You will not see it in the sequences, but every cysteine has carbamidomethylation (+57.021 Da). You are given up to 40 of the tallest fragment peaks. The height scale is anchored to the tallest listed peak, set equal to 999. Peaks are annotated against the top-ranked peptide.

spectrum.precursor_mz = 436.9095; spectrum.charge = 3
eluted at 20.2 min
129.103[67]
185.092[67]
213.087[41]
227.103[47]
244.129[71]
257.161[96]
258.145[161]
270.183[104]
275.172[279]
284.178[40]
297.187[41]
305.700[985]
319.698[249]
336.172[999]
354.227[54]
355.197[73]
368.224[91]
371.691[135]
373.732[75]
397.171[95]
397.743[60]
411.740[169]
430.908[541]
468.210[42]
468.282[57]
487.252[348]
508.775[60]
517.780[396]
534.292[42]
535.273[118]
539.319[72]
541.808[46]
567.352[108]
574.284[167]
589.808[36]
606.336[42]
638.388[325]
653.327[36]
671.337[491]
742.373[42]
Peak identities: 275.172: y2 +QK; 487.252: y4 +PD; 244.129: y4++; 574.284: y5 +S; 671.337: y6 +P; 336.172: y6++; 742.373: y7 +A; 371.691: y7++; 606.336: y11++; 227.103: b2 +PE; 355.197: b3 +K; 468.282: b4 +L; 567.352: b5 +V; 284.178: b5++; 638.388: b6 +A; 319.698: b6++; 368.224: b7++ +P; 411.740: b8++ +S; 517.780: b10++ +PD; 129.103: y1-H2O; 257.161: y2-H2O; 258.145: y2-NH3; 653.327: y6-H2O; 508.775: b10-H2O++; 430.908: precursor-H2O+++; 185.092: internal-PS; 213.087: internal-PD; 397.171: internal-PSPD
Suggested sequence: PEKLVAPSPDQK, near certain
Modifications: none
Formula: C58H97N15O19
Calculated monoisotopic mass: 1307.7085 Da
Error: -1.4 ppm
Explained intensity: 76%
Observed mass: 1307.707 Da

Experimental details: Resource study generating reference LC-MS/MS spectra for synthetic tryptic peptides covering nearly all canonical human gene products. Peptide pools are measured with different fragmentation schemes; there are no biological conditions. These are HCD spectra. Material: synthetic peptides.